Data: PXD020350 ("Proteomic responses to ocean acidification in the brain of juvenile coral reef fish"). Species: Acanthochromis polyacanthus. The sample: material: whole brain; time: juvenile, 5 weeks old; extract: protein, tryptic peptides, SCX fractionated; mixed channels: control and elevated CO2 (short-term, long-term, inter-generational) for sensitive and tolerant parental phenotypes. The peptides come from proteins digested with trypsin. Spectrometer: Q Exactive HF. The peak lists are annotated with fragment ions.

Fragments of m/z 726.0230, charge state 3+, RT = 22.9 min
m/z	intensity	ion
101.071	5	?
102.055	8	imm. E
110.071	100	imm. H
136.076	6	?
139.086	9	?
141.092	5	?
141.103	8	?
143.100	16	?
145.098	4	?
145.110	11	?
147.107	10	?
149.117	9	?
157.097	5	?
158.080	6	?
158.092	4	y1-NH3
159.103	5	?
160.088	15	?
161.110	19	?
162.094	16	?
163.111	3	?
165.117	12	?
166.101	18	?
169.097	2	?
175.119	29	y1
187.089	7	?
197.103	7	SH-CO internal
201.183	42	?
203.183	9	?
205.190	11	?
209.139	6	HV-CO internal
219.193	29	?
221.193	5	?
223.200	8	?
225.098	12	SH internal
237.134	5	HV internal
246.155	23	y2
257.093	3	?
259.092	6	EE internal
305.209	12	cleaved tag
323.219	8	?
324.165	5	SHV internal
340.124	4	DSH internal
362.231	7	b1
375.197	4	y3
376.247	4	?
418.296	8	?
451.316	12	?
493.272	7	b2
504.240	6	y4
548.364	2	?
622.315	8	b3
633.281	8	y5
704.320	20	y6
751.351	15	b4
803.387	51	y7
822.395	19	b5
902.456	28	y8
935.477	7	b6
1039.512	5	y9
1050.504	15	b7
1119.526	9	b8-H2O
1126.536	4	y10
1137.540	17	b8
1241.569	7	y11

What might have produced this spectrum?
  (+304.21)-GMEEAIDSHVVAEEEAR [99%]